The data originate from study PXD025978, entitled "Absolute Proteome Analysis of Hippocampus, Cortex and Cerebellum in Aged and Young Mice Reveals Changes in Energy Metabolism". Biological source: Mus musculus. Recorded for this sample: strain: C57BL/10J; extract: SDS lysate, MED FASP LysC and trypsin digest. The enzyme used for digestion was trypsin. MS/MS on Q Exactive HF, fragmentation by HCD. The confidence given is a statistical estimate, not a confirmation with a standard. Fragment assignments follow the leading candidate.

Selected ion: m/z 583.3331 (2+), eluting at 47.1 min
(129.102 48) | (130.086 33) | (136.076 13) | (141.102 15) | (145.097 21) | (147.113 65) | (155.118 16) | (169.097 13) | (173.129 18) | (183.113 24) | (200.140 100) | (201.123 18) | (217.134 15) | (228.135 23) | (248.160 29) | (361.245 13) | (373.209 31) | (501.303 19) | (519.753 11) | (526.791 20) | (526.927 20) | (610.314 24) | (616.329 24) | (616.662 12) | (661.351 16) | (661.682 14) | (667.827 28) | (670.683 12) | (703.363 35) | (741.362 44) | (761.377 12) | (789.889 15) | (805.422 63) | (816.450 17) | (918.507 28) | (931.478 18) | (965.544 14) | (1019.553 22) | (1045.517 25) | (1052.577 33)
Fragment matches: {"147.113": "y1", "805.422": "b7", "129.102": "y1-H2O", "130.086": "y1-NH3", "1052.577": "y9", "248.160": "y2", "918.507": "b8", "183.113": "b2-H2O", "1019.553": "b9", "526.791": "y9 2+", "173.129": "a2", "201.123": "b2", "965.544": "y8", "361.245": "y3", "136.076": "immonium Y"}
Peptide call: ISLYRGDITK
Reliability: 99%
Other contenders: -
PTMs: none
Monoisotopic mass: 1164.6503 Da
Matched intensity: 43%
Bonds covered: 5 of 9
Source protein: ADP-ribose glycohydrolase MACROD1 (Macrod1, Q922B1)
Position in protein: 152-161
Species: Mus musculus
Observed mass: 1164.652 Da
Probably mixed in: NLTSSSLNDISDKPEK, charge 3, m/z 583.30; its peaks: b2 228.135, y3 373.209, y4 501.303, y5 616.329, b7 703.363, y7 816.450, y8 931.478, b10 1045.517